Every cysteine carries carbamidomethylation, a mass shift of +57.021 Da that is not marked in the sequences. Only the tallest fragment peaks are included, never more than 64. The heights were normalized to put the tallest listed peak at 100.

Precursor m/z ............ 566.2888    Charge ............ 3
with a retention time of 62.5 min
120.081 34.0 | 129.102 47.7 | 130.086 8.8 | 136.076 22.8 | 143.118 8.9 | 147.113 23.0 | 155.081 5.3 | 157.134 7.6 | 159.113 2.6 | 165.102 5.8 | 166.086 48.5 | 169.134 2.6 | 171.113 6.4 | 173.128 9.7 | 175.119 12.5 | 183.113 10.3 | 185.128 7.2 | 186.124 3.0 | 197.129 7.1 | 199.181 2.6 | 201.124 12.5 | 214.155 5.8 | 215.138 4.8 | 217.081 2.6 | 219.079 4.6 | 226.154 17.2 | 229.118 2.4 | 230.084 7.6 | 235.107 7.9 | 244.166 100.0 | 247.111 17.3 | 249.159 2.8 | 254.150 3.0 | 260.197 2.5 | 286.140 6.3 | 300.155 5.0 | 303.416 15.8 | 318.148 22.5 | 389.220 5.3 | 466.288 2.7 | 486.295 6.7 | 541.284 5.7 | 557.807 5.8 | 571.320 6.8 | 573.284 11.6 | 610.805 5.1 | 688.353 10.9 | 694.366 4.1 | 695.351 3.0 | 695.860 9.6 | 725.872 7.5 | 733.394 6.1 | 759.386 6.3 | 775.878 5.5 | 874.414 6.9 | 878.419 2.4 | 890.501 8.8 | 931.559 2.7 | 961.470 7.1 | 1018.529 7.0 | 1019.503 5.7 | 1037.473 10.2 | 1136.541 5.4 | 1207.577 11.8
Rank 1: VM[Oxidation]AVYN[Deamidated]SVKDITDPK
Est. probability: 60%
Could also be: something unlisted [40%]
Precursor neutral mass: 1695.845 Da
Assigned peaks: y1 (147.113); y2 (244.166); y6 (688.353); y13²⁺ (725.872); b2 (247.111); b3 (318.148); b14²⁺ (775.878); y1-H2O (129.102); y1-NH3 (130.086); y2-H2O (226.154); b2-CH4SO (183.113); b3-CH4SO (254.150); imm. Y (136.076)

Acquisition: Protease for the digest: trypsin. Fragmentation: HCD.